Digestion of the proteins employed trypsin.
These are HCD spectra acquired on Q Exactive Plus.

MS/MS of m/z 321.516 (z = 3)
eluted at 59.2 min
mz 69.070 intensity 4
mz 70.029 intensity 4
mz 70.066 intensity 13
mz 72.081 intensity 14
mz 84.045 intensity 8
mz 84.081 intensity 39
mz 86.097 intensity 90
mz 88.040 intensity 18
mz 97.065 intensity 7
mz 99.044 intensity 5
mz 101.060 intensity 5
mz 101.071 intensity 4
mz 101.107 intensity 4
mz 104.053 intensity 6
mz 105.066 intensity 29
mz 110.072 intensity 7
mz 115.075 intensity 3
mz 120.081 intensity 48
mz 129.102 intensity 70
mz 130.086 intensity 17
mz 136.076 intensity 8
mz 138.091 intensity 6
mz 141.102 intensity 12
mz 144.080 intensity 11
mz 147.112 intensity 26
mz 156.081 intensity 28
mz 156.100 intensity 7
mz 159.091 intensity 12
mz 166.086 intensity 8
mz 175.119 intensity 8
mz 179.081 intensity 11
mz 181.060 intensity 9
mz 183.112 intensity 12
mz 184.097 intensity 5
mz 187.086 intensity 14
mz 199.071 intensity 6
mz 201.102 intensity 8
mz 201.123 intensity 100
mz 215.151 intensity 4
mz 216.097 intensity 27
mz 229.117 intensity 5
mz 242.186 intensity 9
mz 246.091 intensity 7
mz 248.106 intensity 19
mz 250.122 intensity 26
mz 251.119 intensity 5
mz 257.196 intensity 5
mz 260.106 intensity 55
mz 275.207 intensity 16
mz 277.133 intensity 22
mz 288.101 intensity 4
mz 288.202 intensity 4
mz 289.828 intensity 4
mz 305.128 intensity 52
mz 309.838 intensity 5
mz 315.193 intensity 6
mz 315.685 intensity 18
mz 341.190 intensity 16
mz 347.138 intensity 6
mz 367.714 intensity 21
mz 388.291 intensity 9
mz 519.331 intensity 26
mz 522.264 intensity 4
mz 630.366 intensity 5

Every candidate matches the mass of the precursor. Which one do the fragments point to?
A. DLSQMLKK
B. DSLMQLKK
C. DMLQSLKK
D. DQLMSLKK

Final answer: A, DLSQMLKK. Matched ions (b and y): 6 for A, 3 for B, 3 for C and 3 for D.

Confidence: high
Fragment annotation: {"147.11": "y(1)", "275.21": "y(2)", "388.29": "y(3)", "519.33": "y(4)", "367.71": "y(6)(2+)", "229.12": "b(2)", "129.10": "y(1)-18", "130.09": "y(1)-17", "257.20": "y(2)-18", "630.37": "y(5)-17", "315.69": "y(5)-17(2+)", "88.04": "a(1)", "201.12": "a(2)", "347.14": "int. SQM", "84.05": "imm. Q-17", "84.08": "imm. K-17", "86.10": "imm. L/I", "101.07": "imm. Q", "101.11": "imm. K", "104.05": "imm. M"}